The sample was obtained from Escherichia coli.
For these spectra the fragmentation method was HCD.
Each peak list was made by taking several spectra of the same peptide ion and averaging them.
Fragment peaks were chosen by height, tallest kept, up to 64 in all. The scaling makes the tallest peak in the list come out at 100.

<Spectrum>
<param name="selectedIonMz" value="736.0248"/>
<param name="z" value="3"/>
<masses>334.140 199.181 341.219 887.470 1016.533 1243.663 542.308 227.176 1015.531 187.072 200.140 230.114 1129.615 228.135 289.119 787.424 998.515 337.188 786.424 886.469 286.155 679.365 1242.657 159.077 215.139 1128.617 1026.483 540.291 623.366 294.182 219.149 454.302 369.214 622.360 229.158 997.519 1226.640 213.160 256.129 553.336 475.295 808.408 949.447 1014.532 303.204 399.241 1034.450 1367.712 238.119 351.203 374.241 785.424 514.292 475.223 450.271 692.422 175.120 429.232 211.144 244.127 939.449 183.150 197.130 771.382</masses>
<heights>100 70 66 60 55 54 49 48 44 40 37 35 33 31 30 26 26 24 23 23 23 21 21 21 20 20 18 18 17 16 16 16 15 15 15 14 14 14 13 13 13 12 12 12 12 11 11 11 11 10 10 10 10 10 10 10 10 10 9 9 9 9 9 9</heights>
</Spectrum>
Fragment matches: 175.120 y1, 542.308 y6, 679.365 y7, 808.408 y8, 939.449 y9, 1026.483 y10, 187.072 b2, 334.140 b3, 159.077 a2
Call: DAFV[Dioxidation]GPTLIAYSMEHPGAAAR - 90%
Modifications: dioxidation on V4; Explained intensity: 19%; Stretches of unproven order: D1-A2, V4-Y11, P16-A20